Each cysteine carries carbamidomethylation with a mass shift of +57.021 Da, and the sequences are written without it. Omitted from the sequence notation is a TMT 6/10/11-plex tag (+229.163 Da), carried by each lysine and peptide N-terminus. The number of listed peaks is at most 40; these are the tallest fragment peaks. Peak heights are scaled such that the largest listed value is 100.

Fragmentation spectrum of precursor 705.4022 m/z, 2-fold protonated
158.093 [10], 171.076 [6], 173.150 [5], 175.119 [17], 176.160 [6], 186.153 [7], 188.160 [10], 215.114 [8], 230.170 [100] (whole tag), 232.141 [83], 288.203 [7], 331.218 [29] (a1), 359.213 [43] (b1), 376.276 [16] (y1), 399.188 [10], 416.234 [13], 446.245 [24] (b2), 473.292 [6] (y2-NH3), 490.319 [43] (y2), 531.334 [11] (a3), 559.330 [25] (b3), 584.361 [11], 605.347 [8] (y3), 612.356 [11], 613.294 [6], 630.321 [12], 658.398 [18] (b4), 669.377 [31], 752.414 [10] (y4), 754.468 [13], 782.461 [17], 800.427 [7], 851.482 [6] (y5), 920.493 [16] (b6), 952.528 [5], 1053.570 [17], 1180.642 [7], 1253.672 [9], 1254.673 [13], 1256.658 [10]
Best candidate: ESLVFDNK
P(correct): 90%
Elemental formula: C58[13C]8H106N12[15N]2O19
Precursor error: -4.9 ppm
Matched intensity: 50%
Bond coverage: 7 of 7
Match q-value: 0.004
Source protein: Alpha-actinin-3 (Actn3, O88990)
Position in protein: 710-717
Order taken from the database: none

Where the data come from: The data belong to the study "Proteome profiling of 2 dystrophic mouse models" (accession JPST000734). Source organism: Mus musculus. Sample conditions: strain: C57BL/6 background; material: tibialis anterior muscle; health: mixed: healthy and Duchenne muscular dystrophy models; time: 16 weeks of age; multiplexed genotypes: wild type, mdx, mdx52 (3 mice each); fraction: IEF fraction 38. Protease: trypsin. Setup: Q Exactive, HCD.